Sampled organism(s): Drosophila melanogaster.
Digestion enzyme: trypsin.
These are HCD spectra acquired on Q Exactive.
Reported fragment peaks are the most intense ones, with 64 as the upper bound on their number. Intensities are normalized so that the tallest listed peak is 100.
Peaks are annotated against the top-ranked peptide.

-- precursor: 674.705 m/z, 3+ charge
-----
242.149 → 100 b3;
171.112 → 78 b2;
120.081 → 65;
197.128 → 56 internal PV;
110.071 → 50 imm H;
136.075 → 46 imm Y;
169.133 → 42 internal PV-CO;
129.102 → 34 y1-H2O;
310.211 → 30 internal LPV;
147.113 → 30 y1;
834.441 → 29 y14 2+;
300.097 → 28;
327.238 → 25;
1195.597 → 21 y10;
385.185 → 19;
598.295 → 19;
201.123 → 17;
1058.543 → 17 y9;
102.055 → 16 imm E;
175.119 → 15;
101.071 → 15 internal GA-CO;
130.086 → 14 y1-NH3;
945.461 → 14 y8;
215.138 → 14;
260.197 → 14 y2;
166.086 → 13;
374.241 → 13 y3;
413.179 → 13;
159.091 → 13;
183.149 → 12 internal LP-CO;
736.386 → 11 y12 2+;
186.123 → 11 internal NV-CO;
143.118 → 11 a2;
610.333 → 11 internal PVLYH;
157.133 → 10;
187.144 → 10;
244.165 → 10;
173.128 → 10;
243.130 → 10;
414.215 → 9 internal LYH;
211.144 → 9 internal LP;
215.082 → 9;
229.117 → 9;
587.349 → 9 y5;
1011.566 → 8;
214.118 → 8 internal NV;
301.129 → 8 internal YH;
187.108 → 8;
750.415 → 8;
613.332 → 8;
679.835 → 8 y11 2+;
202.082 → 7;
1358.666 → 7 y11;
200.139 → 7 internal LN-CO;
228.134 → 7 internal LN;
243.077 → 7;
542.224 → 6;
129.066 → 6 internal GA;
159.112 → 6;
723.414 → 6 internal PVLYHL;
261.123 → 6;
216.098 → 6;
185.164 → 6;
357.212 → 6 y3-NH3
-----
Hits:
- LGALPVLYHLNDENVNLK (confident, 99%)
Modified residues: none | Intensity explained: 66% | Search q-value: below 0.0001 | Species: Drosophila melanogaster | Measured neutral mass: 2021.093 Da | Residues the ladder does not order: L1-G2, P5-V6, N11-E13, N14-V15